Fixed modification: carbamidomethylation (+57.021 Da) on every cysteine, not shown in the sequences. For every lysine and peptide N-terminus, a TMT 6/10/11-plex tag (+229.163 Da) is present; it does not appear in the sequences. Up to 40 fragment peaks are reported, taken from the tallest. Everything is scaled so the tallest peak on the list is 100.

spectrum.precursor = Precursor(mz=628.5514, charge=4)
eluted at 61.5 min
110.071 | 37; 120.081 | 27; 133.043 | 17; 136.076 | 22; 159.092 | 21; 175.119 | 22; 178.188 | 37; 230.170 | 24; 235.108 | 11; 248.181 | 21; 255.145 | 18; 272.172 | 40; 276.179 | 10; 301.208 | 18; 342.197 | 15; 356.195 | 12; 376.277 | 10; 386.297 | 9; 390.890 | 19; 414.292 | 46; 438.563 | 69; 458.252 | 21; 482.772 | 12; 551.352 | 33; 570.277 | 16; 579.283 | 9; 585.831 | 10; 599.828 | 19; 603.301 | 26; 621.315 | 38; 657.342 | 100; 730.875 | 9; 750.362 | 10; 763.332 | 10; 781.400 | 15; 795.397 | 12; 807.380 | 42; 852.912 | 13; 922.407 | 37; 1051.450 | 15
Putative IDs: {"AIHCPRPHDFEN(+0.98)GEYWPR": "99%"}
Chemical formula: C110[13C]4H160N31[15N]O31S
Calculated mass: 2510.1753 Da
Bond coverage: 15 of 17
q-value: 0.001
From protein: Complement factor B (CFB, P00751)
Residues: 100-117
Protein's organism: Homo sapiens
Measured neutral mass: 2510.176 Da
Matched peaks:
110.071 | 37 (imm. H); 120.081 | 27 (imm. F); 133.043 | 17 (imm. C(cam)); 136.076 | 22 (imm. Y); 159.092 | 21 (imm. W); 175.119 | 22 (y1); 178.188 | 37 (n/a); 230.170 | 24 (tag ion); 235.108 | 11 (n/a); 248.181 | 21 (n/a); 255.145 | 18 (y2-NH3); 272.172 | 40 (y2); 276.179 | 10 (b3(2+)); 301.208 | 18 (b1); 342.197 | 15 (n/a); 356.195 | 12 (b4(2+)); 376.277 | 10 (n/a); 386.297 | 9 (a2); 390.890 | 19 (n/a); 414.292 | 46 (b2); 438.563 | 69 (b9(3+)); 458.252 | 21 (y3); 482.772 | 12 (b6(2+)); 551.352 | 33 (b3); 570.277 | 16 (n/a); 579.283 | 9 (n/a); 585.831 | 10 (n/a); 599.828 | 19 (b8(2+)); 603.301 | 26 (y4-H2O); 621.315 | 38 (y4); 657.342 | 100 (b9(2+)); 730.875 | 9 (b10(2+)); 750.362 | 10 (y5); 763.332 | 10 (n/a); 781.400 | 15 (n/a); 795.397 | 12 (b11(2+)); 807.380 | 42 (y6); 852.912 | 13 (b12(2+)); 922.407 | 37 (y7); 1051.450 | 15 (y8)

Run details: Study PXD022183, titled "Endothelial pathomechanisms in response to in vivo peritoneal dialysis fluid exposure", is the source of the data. Source species: Homo sapiens. The proteins underwent trypsin digestion. The mass spectrometer used was Q Exactive, with HCD as the fragmentation method.